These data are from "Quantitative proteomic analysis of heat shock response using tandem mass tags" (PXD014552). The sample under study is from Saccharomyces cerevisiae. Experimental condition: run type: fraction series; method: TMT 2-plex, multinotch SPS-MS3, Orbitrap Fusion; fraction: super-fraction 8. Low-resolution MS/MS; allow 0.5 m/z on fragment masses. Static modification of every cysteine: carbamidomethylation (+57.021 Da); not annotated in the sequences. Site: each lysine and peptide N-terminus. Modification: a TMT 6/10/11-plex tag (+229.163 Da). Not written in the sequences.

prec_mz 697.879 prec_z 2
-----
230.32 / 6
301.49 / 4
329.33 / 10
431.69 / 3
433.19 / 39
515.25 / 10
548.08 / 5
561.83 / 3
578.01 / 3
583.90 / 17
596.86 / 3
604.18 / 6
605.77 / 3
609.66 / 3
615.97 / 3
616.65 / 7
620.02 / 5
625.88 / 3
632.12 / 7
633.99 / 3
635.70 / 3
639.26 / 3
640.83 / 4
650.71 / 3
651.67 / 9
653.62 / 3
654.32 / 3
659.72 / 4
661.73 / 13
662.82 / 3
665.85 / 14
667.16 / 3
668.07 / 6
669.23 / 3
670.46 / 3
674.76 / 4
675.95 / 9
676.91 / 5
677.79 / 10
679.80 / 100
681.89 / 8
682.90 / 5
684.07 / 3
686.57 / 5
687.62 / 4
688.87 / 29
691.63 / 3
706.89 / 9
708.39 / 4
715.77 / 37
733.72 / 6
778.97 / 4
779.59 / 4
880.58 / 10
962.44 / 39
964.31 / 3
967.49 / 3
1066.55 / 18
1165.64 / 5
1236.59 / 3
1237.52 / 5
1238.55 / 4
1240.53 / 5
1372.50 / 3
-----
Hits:
1. VWTACDGK (confidence 0.99)
Elemental formula: C56[13C]8H101N13[15N]2O17S; Explained intensity: 29%; Bonds covered: 5 of 7; Source protein: Probable family 17 glucosidase SCW4 (SCW4, P53334); Protein's organism: Saccharomyces cerevisiae; Neutral mass: 1393.743 Da; Residues the ladder does not order: C5-D6, G7-K8
Annotation:
  329.33 b1
  433.19 y2
  515.25 b2
  688.87 precursor-H2O++
  708.39 y4
  779.59 y5
  880.58 y6
  962.44 b6
  1066.55 y7